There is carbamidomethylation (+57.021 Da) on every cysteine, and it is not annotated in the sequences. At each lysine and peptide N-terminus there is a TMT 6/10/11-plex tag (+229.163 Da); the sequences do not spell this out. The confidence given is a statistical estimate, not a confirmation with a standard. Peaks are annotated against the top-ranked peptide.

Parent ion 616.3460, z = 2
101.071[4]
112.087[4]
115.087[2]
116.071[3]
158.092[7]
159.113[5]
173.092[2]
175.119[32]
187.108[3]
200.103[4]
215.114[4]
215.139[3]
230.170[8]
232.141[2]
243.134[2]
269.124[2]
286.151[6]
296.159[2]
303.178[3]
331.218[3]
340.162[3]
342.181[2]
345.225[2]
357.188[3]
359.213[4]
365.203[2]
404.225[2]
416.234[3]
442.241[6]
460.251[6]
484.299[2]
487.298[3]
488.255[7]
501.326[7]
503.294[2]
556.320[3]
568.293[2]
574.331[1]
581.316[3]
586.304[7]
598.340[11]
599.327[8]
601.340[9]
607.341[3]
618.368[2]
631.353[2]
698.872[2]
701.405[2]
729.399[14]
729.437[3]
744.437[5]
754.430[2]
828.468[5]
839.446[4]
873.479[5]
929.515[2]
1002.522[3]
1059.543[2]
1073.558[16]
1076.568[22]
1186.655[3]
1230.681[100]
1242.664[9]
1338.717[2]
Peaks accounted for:
  175.119 y1
  232.141 y2
  303.178 y3
  404.225 y4
  503.294 y5
  631.353 y6
  744.437 y7
  873.479 y8
  359.213 b1
  488.255 b2
  601.340 b3
  729.399 b4
  828.468 b5
  929.515 b6
  158.092 y1-NH3
  215.114 y2-NH3
  286.151 y3-NH3
  331.218 a1
  701.405 a4
  607.341 parent-H2O++
  101.071 imm Q
  112.087 imm R-NH3
  230.170 whole tag
Candidate: EELQVTAGR (almost certain, 99%)
Formula: C49[13C]4H91N14[15N]O18
Theoretical neutral mass: 1230.6771 Da
Error: +0.3 ppm
Share of listed intensity explained: 33%
Bonds covered: 8 of 8
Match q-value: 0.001
Observed mass: 1230.677 Da
Cleavage: one end was not made by the enzyme

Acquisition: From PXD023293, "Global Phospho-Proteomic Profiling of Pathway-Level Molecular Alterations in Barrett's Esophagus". Species sampled: Homo sapiens. Experimental condition: material: esophageal biopsy; multiplexed: Barrett's esophagus, paired adjacent normal and non-Barrett's control biopsies. Digestion: trypsin. Source instrument: Q Exactive HF-X. Note that fragments of known charge are reported as if singly charged.